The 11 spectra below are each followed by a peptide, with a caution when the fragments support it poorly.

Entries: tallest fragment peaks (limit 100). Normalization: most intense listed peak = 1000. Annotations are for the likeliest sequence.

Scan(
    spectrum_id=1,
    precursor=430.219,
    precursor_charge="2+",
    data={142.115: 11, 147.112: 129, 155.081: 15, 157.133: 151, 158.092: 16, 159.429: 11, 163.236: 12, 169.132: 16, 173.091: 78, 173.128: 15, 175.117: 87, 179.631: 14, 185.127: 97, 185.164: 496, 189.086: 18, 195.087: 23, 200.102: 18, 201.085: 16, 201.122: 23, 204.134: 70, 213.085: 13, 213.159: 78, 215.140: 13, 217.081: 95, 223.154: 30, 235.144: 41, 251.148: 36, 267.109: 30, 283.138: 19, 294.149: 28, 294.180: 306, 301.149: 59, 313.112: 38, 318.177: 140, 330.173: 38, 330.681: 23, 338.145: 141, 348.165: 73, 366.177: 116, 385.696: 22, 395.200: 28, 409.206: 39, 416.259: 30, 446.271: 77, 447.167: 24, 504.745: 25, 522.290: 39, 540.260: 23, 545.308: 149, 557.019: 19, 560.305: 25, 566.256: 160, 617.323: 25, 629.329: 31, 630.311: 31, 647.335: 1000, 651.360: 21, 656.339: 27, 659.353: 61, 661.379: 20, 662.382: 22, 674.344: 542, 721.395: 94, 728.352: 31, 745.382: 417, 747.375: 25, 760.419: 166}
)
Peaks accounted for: y2 (294.180), b5 (566.256), b3 (338.145), y1 (147.112), a2 (173.091), b6-H2O 2+ (348.165), y5 (659.353), y4 (522.290), y3 (409.206), y5 2+ (330.173), y6-H2O 2+ (385.696), b2 (201.085)
Plausible peptides: {"AEHLDFK": "95%"}
Modified residues: none
Molecular formula: C39H58N10O12
Calculated mass: 858.4236 Da
Intensity explained: 19%
Cleavages seen: 5 of 6

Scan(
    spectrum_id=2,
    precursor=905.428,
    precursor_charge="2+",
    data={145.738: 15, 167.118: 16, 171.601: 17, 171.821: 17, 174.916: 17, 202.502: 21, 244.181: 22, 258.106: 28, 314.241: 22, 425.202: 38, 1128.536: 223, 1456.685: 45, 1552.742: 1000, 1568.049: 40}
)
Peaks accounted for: y15 (1552.742), y11 (1128.536), internal PPTE (425.202), b2 (258.106)
Plausible peptides: {"EQPPTEPGPQSASEVEK": "60%"}

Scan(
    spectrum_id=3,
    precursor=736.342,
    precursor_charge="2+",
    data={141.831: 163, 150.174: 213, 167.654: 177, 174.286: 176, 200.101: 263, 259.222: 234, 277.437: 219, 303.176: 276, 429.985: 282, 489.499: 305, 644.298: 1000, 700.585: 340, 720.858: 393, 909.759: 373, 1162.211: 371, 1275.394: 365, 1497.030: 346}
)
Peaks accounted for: y5 (644.298), y2 (303.176), b2 (200.101)
Plausible peptides: {"AQGQLDSQPEDQR": "90%"}
Modified residues: none
Molecular formula: C58H94N20O25
Calculated mass: 1470.6699 Da
Intensity explained: 28%
Cleavages seen: 3 of 12

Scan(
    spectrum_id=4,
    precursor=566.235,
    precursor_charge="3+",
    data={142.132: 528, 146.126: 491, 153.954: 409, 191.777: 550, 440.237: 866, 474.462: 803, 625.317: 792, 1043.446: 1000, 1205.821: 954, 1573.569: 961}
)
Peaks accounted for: y10 (1043.446), y4 (440.237), y6 (625.317)
Plausible peptides: {"HDDGTQSDSENAGAHR": "60%"}

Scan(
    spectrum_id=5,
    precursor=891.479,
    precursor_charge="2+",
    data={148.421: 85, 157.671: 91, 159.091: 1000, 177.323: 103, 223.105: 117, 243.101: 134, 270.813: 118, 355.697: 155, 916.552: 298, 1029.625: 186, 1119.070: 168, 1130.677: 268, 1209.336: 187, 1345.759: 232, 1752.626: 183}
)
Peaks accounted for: Imm-W (159.091), y8 (916.552), y10 (1130.677), y12 (1345.759), y9 (1029.625), a2 (223.105)
Plausible peptides: {"SYWSQTILEILMGLK": "90%"}
Modified residues: none
Molecular formula: C83H132N18O23S
Calculated mass: 1780.9433 Da
Intensity explained: 63%
Cleavages seen: 4 of 14

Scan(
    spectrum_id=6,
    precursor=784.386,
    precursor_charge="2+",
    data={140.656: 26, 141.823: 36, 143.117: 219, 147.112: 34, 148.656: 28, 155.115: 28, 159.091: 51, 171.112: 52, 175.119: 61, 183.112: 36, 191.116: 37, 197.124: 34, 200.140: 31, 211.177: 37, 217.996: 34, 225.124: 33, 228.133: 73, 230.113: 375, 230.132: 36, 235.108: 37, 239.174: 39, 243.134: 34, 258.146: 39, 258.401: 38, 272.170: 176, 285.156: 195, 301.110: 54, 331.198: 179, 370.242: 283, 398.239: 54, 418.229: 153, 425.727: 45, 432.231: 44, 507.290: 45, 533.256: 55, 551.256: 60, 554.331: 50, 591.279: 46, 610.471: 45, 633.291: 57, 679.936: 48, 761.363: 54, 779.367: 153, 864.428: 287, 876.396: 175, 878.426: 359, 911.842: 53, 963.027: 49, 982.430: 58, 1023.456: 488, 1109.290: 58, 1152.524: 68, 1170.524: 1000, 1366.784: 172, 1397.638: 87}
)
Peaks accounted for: y10 (1170.524), y9 (1023.456), a5 (370.242), a2 (143.117), b4 (285.156), y3 (331.198), y8 (876.396), y4 (418.229), y13 (1397.638), b3 (228.133), y10-H2O (1152.524), y5 (533.256), b5 (398.239), y7 (761.363), b2 (171.112), y1 (147.112), a3 (200.140)
Plausible peptides: {"GIGGIFFDDLDSPSK": "99%"}
Modified residues: none
Molecular formula: C71H106N16O24
Calculated mass: 1566.7566 Da
Intensity explained: 52%
Cleavages seen: 11 of 14

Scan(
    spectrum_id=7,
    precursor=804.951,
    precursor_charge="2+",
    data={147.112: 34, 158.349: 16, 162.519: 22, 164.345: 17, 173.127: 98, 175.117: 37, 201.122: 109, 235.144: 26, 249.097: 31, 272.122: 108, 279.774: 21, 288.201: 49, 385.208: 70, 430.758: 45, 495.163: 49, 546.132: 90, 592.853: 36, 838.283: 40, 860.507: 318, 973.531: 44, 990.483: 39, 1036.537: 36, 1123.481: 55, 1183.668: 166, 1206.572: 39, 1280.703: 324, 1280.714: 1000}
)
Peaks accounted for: y11 (1280.714), y10 (1183.668), b2 (201.122), a2 (173.127), y8 (973.531), y1 (147.112)
Plausible peptides: {"LSQPPLEQTQLQVK": "90%"}
Modified residues: none
Molecular formula: C71H121N19O23
Calculated mass: 1607.8883 Da
Intensity explained: 50%
Cleavages seen: 5 of 13

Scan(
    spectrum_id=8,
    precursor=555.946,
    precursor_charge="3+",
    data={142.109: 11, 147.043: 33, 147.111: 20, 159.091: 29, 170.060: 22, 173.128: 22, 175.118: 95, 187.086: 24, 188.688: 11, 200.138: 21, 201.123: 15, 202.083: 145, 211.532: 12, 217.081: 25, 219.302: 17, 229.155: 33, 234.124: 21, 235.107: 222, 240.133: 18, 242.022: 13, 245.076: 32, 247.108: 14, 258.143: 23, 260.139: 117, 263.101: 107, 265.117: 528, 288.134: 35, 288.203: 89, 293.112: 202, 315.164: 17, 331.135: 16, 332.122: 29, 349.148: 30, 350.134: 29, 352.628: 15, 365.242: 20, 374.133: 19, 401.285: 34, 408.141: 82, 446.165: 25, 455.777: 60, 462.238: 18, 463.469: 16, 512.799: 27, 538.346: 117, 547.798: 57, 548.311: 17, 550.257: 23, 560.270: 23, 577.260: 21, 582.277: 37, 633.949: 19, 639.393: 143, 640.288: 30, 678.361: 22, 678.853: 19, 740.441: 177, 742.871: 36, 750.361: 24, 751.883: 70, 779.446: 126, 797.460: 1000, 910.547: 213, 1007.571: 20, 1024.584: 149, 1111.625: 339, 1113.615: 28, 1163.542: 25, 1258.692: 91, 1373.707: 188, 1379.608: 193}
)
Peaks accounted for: y7 (797.460), a2 (265.117), y10 (1111.625), internal FS (235.107), y8 (910.547), b2 (293.112), y12 (1373.707), y6 (740.441), y9 (1024.584), internal SN (202.083), y5 (639.393), y7-H2O (779.446), y4 (538.346), internal DF (263.101), y1 (175.118), y11 (1258.692), y2 (288.203), b3 (408.141), y13 2+ (751.883), y8 2+ (455.777), y10-NH3 2+ (547.798), y13-H2O 2+ (742.871), y3 (401.285), internal ED (245.076), internal FSN (349.148), internal DFS-H2O (332.122), internal DFS (350.134), y9 2+ (512.799), internal ED-CO (217.081), y12-H2O 2+ (678.361), y9-NH3 (1007.571), y12-NH3 2+ (678.853), internal FSNL (462.238), internal SNL (315.164)
Plausible peptides: {"YEDFSNLGTTHLLR": "99%"}
Modified residues: none
Molecular formula: C74H112N20O24
Calculated mass: 1664.8158 Da
Intensity explained: 81%
Cleavages seen: 13 of 13

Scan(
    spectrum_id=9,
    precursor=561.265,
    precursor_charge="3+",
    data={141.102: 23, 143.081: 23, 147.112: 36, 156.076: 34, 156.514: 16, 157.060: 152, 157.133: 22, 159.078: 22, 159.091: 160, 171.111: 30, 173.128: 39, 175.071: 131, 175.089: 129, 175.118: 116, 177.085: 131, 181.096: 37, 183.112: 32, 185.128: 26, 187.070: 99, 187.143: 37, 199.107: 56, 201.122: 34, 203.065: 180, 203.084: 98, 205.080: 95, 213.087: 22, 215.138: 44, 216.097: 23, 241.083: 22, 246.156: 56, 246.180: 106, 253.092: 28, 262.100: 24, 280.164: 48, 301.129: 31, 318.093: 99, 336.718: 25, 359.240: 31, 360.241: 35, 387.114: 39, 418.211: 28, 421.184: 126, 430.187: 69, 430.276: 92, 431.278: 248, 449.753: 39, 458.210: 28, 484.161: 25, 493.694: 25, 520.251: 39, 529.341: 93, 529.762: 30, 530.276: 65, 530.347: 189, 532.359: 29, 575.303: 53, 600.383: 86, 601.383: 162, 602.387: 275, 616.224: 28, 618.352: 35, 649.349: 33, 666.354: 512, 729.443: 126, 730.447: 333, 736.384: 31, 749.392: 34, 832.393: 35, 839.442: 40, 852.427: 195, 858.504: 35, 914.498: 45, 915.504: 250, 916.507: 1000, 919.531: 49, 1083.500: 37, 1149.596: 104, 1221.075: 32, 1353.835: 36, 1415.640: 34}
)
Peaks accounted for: y6 (666.354), y7 (852.427), b2 (203.065), Imm-W (159.091), a2 (175.071), internal PAHD (421.184), y2 (246.180), y10 (1149.596), b3 (318.093), y10 2+ (575.303), b4-H2O (387.114), internal PAHDV (520.251), y1 (147.112)
Plausible peptides: {"SDDSQPTVWPAHDVK": "99%"}
Modified residues: none
Molecular formula: C73H108N20O26
Calculated mass: 1680.7744 Da
Intensity explained: 25%
Cleavages seen: 7 of 14

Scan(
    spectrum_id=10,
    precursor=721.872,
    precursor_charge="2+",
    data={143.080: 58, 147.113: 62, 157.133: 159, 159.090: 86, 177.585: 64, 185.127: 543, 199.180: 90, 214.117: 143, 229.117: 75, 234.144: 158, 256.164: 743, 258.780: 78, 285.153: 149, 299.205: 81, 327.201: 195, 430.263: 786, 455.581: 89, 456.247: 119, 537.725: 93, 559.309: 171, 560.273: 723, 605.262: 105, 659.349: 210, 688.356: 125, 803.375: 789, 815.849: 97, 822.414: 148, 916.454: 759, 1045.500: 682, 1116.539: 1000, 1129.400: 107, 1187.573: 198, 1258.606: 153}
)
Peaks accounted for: y9 (1116.539), b3 (256.164), b2 (185.127), y10 (1187.573), b4 (327.201), a2 (157.133), y11 (1258.606), a4 (299.205), y1 (147.113)
Plausible peptides: {"ALAALKCTCHHFK": "90%"}
Modified residues: none
Molecular formula: C64H103N19O15S2
Calculated mass: 1441.7322 Da
Intensity explained: 35%
Cleavages seen: 4 of 12

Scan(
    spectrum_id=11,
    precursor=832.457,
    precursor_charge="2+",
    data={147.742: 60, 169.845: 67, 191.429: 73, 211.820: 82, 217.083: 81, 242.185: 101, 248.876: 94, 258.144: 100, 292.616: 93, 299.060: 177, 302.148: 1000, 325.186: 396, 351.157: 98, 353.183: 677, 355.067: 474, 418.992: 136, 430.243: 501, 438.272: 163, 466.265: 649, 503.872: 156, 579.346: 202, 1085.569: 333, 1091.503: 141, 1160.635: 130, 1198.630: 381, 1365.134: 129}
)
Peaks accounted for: y4 (466.265), b13 (1198.630), b12 (1085.569), y5 (579.346), internal SGL (258.144)
Plausible peptides: {"VLDLGCGSGLLGITAFK": "60%"}

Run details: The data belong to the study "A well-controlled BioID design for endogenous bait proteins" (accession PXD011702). In terms of species, the sample is from Homo sapiens. Protease for the digest: trypsin. MS instrument: Q Exactive. Processing: isotope clusters collapsed and converted to charge 1; other peaks left as measured.